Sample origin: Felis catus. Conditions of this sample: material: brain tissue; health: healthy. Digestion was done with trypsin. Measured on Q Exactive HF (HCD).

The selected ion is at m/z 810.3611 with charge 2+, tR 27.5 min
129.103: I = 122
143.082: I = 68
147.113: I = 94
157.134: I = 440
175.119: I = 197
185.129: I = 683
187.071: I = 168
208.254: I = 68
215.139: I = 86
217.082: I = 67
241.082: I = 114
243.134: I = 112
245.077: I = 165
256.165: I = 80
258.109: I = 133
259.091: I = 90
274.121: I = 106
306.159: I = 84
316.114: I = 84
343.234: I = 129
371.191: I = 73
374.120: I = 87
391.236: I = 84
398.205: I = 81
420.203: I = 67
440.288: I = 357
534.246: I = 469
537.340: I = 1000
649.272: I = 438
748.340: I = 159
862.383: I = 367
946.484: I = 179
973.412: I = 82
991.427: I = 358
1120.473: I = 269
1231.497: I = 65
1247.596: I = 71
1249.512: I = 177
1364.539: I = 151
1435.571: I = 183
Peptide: LAADEEENVDNNMR
Confidence in the match: 0.99
Competing matches: nothing close
Elemental formula: C63H102N20O28S; Matched intensity: 68%; Bond coverage: 12 of 13; Residues whose order the peaks leave open: L1-A2
Assigned peaks: 185.129: b2, 534.246: y4, 157.134: a2, 649.272: y5, 862.383: y7, 991.427: y8, 1120.473: y9, 175.119: y1, 1435.571: y12, 1249.512: y10, 187.071: AD internal, 245.077: DE internal, 748.340: y6, 1364.539: y11, 258.109: AAD internal, 241.082: EE-H2O internal, 259.091: EE internal, 374.120: DEE internal, 306.159: y2, 316.114: ADE internal, 973.412: y8-H2O, 256.165: b3, 371.191: b4, 143.082: AA internal, 420.203: y3, 217.082: DE-CO internal, 1231.497: y10-H2O